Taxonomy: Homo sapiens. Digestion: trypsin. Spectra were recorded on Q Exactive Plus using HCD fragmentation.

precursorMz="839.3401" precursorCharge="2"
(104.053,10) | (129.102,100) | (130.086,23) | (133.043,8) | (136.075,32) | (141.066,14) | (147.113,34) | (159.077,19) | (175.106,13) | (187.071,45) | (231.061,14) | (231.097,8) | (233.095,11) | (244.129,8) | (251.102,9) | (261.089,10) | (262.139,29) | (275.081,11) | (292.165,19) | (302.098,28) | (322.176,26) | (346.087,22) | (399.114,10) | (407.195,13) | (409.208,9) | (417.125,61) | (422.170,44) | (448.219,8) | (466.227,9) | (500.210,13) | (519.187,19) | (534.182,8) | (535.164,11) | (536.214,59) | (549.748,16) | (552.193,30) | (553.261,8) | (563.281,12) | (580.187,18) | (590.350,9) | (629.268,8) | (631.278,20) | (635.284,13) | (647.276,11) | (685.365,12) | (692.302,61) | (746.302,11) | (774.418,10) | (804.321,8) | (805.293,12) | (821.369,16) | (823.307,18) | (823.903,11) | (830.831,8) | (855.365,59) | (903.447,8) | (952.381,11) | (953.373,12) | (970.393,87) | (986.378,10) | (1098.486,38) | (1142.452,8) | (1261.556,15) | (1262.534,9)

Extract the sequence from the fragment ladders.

Neutral mass 1676.666 Da (precursor m/z 839.3401, 2+).

y series, C-terminal end first, starting from the mass of water plus a proton (19.018):
y1 147.113: +128.095 = K
y2 262.139: +115.026 = D
y3 422.170: +160.031 = C(+57.02)
y4 536.214: +114.044 = N
y5 635.284: +99.070 = V
y6 692.302: +57.018 = G
y7 855.365: +163.063 = Y
y8 970.393: +115.028 = D
y9 1098.486: +128.093 = K
y10 1261.556: +163.070 = Y
Last y ion to whole peptide (MH+): 416.12 = residues not identified by this step

b series read N-terminus first; origin at a proton (1.007):
b 187.071: +186.064 = a gap consistent with W, or A + D, or E + G
b 302.098: +115.027 = D
b 417.125: +115.027 = D
b 580.187: +163.062 = Y
b 823.307: +243.120 = a gap consistent with D + K, or G + W, or R + S
b 986.378: +163.071 = Y
b 1142.452: +156.074 = a gap consistent with G + V

Reading, N- to C-terminus: [gap 186.064]DDYKDYGVNC(+57.02)DK (unresolved stretches are given as masses).

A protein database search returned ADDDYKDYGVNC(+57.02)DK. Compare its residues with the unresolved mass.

- AD: calculated 186.064, observed 186.064
Its calculated mass is 1676.662 Da, and the precursor gives 1676.666.

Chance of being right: 99%
Annotation:
129.102: y1-18
970.393: y8
692.302: y6
417.125: b4
855.365: y7
536.214: y4
187.071: b2
422.170: y3
1098.486: y9
147.113: y1
136.075: immonium Y
552.193: a5
262.139: y2
302.098: b3
130.086: y1-17
346.087: int. DDD
631.278: y10^2
159.077: a2
519.187: y4-17
292.165: int. YK
580.187: b5
823.307: b7
549.748: y9^2
1261.556: y10
231.061: int. DD
407.195: int. DYK
635.284: y5
953.373: y8-17
805.293: b7-18
746.302: y12^2
275.081: int. NC(+57.02)
952.381: y8-18
399.114: b4-18
986.378: b8
133.043: immonium C(cam)
1142.452: b10
244.129: y2-18
830.831: p-17^2